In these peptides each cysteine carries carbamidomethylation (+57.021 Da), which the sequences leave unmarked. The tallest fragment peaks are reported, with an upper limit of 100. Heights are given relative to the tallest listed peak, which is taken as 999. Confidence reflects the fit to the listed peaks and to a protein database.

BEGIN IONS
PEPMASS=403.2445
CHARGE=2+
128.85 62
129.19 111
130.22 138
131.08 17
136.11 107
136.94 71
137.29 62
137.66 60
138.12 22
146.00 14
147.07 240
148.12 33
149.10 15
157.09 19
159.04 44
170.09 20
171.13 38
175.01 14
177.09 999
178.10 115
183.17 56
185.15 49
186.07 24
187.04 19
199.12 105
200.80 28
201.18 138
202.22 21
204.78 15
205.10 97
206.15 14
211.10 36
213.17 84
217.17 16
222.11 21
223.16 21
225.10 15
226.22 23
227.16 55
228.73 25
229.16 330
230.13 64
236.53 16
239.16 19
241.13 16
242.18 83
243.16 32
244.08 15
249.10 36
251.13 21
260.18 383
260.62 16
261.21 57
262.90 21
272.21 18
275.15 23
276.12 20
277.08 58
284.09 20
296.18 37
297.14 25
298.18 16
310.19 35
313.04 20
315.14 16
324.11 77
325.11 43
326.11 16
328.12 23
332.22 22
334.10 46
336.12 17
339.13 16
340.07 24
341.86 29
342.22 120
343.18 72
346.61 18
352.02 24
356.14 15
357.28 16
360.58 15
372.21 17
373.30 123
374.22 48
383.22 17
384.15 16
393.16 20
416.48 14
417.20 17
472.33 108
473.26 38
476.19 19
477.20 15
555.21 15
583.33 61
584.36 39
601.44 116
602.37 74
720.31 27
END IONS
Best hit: GFEVILK, 95%
Matched intensity: 41% | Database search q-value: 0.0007
Peak identities: 129.19 y1-18 | 147.07 y1 | 177.09 a2 | 205.10 b2 | 242.18 y2-18 | 260.18 y2 | 334.10 b3 | 373.30 y3 | 472.33 y4 | 473.26 y4 iso1 | 583.33 y5-18 | 601.44 y5

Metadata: In terms of species, the sample is from Trichodesmium erythraeum IMS101. The protein sample was treated with trypsin for digestion. The mass spectrometer was Orbitrap Fusion. Fragments were measured at unit resolution, so match them within 0.5 m/z.